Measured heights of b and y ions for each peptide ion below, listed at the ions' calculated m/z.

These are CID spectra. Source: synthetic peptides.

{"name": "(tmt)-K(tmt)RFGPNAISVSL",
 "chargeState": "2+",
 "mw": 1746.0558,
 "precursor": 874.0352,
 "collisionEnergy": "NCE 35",
 "masses": [579.8610, 580.8248, 587.4281, 615.3796, 671.9216, 715.4376, 743.5292, 764.9719, 800.4512, 808.4879, 857.4727, 890.5977, 947.6191, 1004.5411, 1158.7148, 1160.6422, 1229.7520, 1342.8359, 1429.8680],
 "heights": [19, 10, 8, 41, 46, 100, 16, 67, 8, 96, 5, 4, 6, 2, 4, 10, 4, 6, 2],
 "annotation": ["b6^2", "y11^2", "b1", "b7^2", "b8^2", "b9^2", "b2", "b10^2", "y8", "b11^2", "y9", "b3", "b4", "y10", "b6", "y11", "b7", "b8", "b9"]}

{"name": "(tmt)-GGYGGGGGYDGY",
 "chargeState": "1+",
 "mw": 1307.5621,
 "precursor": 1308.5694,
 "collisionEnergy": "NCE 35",
 "masses": [507.2765, 564.2979, 621.3194, 678.3409, 735.3623, 792.3838, 802.3002, 955.4471, 1022.3850, 1070.4740, 1127.4955],
 "heights": [5, 6, 6, 5, 6, 9, 1, 12, 2, 100, 11],
 "annotation": ["b3", "b4", "b5", "b6", "b7", "b8", "y9", "b9", "y11", "b10", "b11"]}

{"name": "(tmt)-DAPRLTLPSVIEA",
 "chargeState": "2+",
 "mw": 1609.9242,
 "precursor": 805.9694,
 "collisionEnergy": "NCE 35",
 "masses": [345.1971, 416.2343, 442.2636, 498.8056, 547.3320, 590.8480, 615.3348, 640.3822, 669.3881, 696.9243, 728.4189, 761.4456, 782.4722, 883.5199, 996.6039, 1180.6887, 1195.7045, 1266.7416, 1279.7572, 1392.8412],
 "heights": [16, 4, 1, 2, 3, 15, 6, 83, 2, 60, 1, 100, 1, 3, 18, 7, 7, 17, 18, 7],
 "annotation": ["b1", "b2", "b6^2", "b7^2", "b8^2", "b9^2", "y6", "b10^2", "b4", "b11^2", "y7", "b12^2", "b5", "b6", "b7", "b9", "y11", "y12", "b10", "b11"]}

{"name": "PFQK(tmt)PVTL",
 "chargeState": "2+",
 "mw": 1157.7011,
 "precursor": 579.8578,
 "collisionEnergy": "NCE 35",
 "masses": [233.1496, 245.1284, 365.7261, 373.1870, 414.2525, 429.2708, 457.7972, 463.7867, 514.3105, 531.3315, 730.4449, 786.5287, 914.5872, 926.5661],
 "heights": [6, 3, 13, 5, 3, 23, 4, 21, 100, 2, 41, 9, 8, 1],
 "annotation": ["y2", "b2", "b4^2", "b3", "b5^2", "y4", "y6^2", "b6^2", "b7^2", "y7^2", "b4", "y5", "y6", "b6"]}

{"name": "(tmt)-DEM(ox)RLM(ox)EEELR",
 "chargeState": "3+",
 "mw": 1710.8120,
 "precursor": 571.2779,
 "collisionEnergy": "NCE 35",
 "masses": [175.1190, 288.2030, 345.1971, 389.1918, 417.2456, 445.7338, 474.2397, 519.2515, 546.2882, 583.7728, 619.7970, 621.2751, 648.2941, 675.3308, 684.3183, 712.8154, 769.3574, 777.3763, 822.3662],
 "heights": [2, 48, 8, 2, 3, 2, 21, 1, 5, 3, 21, 3, 14, 3, 7, 100, 5, 2, 1],
 "annotation": ["y1", "y2", "b1", "b4^2", "y3", "b5^2", "b2", "b6^2", "y4", "b7^2", "y9^2", "b3", "b8^2", "y5", "y10^2", "b9^2", "b10^2", "b4", "y6"]}